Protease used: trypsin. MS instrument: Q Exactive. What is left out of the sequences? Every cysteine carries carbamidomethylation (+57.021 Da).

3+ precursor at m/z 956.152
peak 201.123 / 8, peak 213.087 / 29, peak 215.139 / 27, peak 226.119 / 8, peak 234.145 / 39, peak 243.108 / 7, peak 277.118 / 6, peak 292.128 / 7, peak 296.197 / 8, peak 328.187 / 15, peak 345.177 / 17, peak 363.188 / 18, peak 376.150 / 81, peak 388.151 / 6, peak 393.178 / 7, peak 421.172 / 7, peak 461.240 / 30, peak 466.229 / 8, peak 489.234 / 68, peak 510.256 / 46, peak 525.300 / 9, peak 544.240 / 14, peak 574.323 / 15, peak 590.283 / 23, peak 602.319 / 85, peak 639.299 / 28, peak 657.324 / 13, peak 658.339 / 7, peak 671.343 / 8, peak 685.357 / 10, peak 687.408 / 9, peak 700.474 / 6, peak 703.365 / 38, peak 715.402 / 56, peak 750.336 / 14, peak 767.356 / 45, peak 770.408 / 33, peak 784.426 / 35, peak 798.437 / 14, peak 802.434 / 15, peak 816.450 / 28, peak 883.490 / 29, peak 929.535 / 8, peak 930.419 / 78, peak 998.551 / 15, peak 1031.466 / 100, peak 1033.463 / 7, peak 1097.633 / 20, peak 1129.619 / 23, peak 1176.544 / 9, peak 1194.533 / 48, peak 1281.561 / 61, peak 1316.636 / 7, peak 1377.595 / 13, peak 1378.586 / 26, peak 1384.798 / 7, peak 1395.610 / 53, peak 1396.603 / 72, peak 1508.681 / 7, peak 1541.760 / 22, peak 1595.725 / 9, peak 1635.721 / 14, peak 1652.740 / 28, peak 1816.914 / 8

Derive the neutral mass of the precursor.
M = (m/z − 1.00728) × 3 = 2865.434 Da.

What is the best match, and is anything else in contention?
ITPDYILLSVVGSINSYTYQEFESK (0.99)

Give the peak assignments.
201.123 = LS internal | 213.087 = PD internal | 215.139 = b2 | 234.145 = y2 | 277.118 = EF internal | 292.128 = YQ internal | 345.177 = y3-H2O | 363.188 = y3 | 376.150 = PDY internal | 393.178 = TYQ internal | 421.172 = YQE internal | 489.234 = PDYI internal | 510.256 = y4 | 590.283 = b5 | 602.319 = PDYIL internal | 639.299 = y5 | 685.357 = b6-H2O | 703.365 = b6 | 715.402 = PDYILL internal | 750.336 = y6-NH3 | 767.356 = y6 | 798.437 = b7-H2O | 816.450 = b7 | 929.535 = b8 | 930.419 = y7 | 998.551 = b9-H2O | 1031.466 = y8 | 1097.633 = b10-H2O | 1194.533 = y9 | 1281.561 = y10 | 1377.595 = y11-H2O | 1378.586 = y11-NH3 | 1395.610 = y11 | 1396.603 = y11 isotope | 1508.681 = y12 | 1595.725 = y13 | 1635.721 = y14-NH3 | 1652.740 = y14